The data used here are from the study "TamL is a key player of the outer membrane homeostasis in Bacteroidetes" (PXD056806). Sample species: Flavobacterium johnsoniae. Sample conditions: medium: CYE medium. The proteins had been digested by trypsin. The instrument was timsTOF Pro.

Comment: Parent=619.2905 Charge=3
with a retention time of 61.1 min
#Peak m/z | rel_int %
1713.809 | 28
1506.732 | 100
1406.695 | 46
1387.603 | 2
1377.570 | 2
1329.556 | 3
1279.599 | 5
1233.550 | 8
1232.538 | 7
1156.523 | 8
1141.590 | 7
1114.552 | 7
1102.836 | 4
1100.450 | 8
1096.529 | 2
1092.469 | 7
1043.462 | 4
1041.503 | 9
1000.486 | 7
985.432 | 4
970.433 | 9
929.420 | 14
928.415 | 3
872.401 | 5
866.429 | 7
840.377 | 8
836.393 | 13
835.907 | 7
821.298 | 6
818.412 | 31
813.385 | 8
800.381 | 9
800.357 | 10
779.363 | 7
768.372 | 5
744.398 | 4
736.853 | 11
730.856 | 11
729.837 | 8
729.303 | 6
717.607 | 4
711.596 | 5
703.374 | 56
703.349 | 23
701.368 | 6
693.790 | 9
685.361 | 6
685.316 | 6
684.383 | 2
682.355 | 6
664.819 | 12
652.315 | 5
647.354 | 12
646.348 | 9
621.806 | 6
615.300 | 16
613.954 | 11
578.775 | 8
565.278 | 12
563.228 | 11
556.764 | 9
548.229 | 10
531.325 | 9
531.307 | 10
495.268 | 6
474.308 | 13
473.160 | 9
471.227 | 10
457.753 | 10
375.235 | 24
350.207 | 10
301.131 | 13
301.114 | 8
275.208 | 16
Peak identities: 275.208 [y2 +KK]; 1000.486 [y7]; 565.278 [y8^2+ +E]; 621.806 [y9^2+ +L]; 703.349 [y10^2+ +Y]; 1506.732 [y11 +T]; 682.355 [y5-H2O]; 556.764 [y8-NH3^2+]; 563.228 [int. HFYD]
Putative peptide: DAYTYLEYHFYDKK
Reliability: strong, 90%
Calculated mass: 1854.8465 Da; Precursor mass error: +1.7 ppm; Share of listed intensity explained: 23%; Backbone bonds with an ion: 6 of 13; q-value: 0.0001; Observed mass: 1854.850 Da; Order taken from the database: D1-Y3, Y8-D12